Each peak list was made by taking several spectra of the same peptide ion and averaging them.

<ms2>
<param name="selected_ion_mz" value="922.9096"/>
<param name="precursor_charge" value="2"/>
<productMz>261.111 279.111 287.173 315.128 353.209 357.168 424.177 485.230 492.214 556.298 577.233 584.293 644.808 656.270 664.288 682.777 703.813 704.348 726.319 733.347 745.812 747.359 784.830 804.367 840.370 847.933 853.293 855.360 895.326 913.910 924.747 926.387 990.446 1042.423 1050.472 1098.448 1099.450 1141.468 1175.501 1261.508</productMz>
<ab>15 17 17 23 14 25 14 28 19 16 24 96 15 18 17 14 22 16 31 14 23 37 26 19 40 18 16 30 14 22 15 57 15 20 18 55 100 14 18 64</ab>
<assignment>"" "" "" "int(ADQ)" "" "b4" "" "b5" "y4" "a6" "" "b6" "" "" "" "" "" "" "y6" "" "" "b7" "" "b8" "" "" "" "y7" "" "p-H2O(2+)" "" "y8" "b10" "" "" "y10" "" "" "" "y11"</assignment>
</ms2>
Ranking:
1) AVADQVYGDAEAYDMAR (confidence 99%)
Modified residues: none | Calculated monoisotopic mass: 1843.8047 Da | Bonds covered: 9 of 16 | Residues whose order the peaks leave open: A1-D4, A12-Y13, D14-R17

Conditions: Organism: Zea mays. Fragmentation: CID.